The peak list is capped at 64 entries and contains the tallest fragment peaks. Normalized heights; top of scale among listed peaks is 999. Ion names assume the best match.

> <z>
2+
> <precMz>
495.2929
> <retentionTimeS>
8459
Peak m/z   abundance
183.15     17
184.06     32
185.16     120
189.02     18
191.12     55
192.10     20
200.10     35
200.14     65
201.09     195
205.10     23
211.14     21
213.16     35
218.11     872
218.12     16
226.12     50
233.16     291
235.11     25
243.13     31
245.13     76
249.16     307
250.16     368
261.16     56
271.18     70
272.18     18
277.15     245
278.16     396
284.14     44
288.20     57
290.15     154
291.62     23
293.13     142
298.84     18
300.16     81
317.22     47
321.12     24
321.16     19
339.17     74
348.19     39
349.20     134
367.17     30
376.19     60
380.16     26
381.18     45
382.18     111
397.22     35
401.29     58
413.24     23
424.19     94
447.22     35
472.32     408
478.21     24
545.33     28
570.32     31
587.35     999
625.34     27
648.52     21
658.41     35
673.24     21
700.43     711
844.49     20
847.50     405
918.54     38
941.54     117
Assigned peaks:
- y2-NH3, 271.18
- y2, 288.20
- b3, 290.15
- int(LDA), 300.16
- int(FLD), 376.19
- y3, 401.29
- int(AFLD), 447.22
- y4, 472.32
- y5-NH3, 570.32
- y5, 587.35
- y6, 700.43
- y7, 847.50
- y8, 918.54
Candidate: AAFLDAIIR (confident, 99%)
Modifications: none; Precursor mass error: +0.7 ppm; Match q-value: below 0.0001; Order not fixed by the main ion series: I8-R9
Looks chimeric with: VLEAKPWLLDGIK/3 at m/z 494.63, with b2 213.16, y3 317.22, b4 413.24, y5 545.33, y6 658.41, y7 844.49, y8 941.54

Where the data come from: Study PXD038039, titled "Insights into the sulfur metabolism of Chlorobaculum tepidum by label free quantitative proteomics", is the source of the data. Sample from Chlorobaculum tepidum TLS. The sample: material: whole cell lysate; time: 40 hours post incubation. The digesting enzyme was trypsin. Method used for fragmentation: HCD.